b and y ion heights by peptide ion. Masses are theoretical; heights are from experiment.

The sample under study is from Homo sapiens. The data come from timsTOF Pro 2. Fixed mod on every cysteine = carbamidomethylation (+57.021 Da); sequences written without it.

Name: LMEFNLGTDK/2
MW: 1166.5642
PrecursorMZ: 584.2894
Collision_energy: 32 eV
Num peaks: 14
245.132 184 b2
262.140 349 y2
363.187 319 y3
374.174 165 b3
420.209 533 y4
521.243 276 b4
533.293 595 y5
635.286 196 b5
647.336 999 y6
794.404 411 y7
805.391 61 b7
906.439 153 b8
923.447 417 y8
1054.487 61 y9

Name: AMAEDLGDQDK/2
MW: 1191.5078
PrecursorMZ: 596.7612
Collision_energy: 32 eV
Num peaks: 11
203.085 152 b2
274.122 310 b3
390.198 531 y3
403.165 259 b4
505.225 411 y4
518.192 171 b5
562.247 999 y5
675.331 480 y6
790.358 449 y7
919.400 316 y8
990.437 519 y9

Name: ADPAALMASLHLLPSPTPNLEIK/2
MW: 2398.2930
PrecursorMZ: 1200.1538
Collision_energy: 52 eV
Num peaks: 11
355.161 999 b4
426.198 681 b5
502.324 757 y4
539.282 227 b6
713.419 575 y6
741.360 348 b8
911.520 303 y8
1078.535 575 b11
1095.604 151 y10
1191.619 166 b12
1208.688 151 y11

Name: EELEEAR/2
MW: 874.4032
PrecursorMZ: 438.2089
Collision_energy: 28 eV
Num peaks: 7
246.156 506 y2
259.092 442 b2
372.177 42 b3
375.199 604 y3
504.241 978 y4
617.325 999 y5
746.368 225 y6

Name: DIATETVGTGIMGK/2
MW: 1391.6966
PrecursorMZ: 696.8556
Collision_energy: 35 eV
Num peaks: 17
204.134 154 y2
229.118 402 b2
300.155 469 b3
335.175 389 y3
401.203 416 b4
448.259 375 y4
505.280 369 y5
530.246 309 b5
606.328 201 y6
631.293 188 b6
663.349 999 y7
730.362 261 b7
762.418 309 y8
863.466 349 y9
992.508 295 y10
1093.556 342 y11
1164.593 67 y12

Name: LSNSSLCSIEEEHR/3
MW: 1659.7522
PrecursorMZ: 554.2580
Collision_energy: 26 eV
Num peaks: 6
201.123 353 b2
441.220 309 y3
489.230 999 b5
602.314 353 b6
673.804 338 y11^2
730.825 632 y12^2

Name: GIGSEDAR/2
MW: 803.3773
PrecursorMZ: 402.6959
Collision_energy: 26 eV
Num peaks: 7
246.156 136 y2
361.183 106 y3
490.226 48 y4
559.236 32 b6
577.258 78 y5
630.273 25 b7
634.279 999 y6